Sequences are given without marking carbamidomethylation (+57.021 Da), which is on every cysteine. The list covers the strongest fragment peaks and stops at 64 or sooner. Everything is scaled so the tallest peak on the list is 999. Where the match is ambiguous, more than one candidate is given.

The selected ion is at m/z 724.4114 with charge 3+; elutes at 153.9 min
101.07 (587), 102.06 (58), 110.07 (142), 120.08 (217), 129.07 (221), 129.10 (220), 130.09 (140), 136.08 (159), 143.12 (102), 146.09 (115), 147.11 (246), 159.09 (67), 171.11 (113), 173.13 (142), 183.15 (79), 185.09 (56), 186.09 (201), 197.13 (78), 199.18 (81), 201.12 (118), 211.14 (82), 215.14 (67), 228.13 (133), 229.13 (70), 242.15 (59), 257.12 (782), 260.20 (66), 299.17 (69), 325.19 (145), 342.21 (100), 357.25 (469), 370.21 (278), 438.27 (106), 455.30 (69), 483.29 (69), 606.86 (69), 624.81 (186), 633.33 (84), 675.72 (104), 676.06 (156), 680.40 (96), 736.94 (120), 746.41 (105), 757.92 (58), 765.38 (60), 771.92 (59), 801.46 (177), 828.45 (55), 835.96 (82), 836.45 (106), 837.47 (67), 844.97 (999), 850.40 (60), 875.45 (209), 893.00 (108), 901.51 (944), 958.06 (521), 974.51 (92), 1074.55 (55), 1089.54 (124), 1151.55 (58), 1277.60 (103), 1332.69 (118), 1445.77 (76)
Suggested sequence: AGQLISELFTNRKENIPLK (50%); or AGQLLSELFTNRKENIPLK (50%)
I/L variants: identical fragment masses.
Annotation for the leading candidate:
147.11: y1
260.20: y2
357.25: y3
606.86: y10 2+
680.40: y11 2+
736.94: y12 2+
801.46: y13 2+
844.97: y14 2+
901.51: y15 2+
958.06: y16 2+
129.07: b2
257.12: b3
370.21: b4
483.29: b5
129.10: y1-H2O
130.09: y1-NH3
835.96: y14-H2O 2+
836.45: y14-NH3 2+
893.00: y15-NH3 2+
101.07: a2
229.13: a3
342.21: a4
455.30: a5
173.13: internal IS-CO
183.15: internal IP-CO
186.09: internal GQ
201.12: internal IS
211.14: internal IP
228.13: internal NI
242.15: internal QL
299.17: internal GQL
325.19: internal NIP
438.27: internal NIPL
102.06: imm E
120.08: imm F

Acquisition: Derived from Homo sapiens. Sample details: method: Q Exactive, LC-MS/MS. Protease: trypsin. Which fragmentation method? HCD.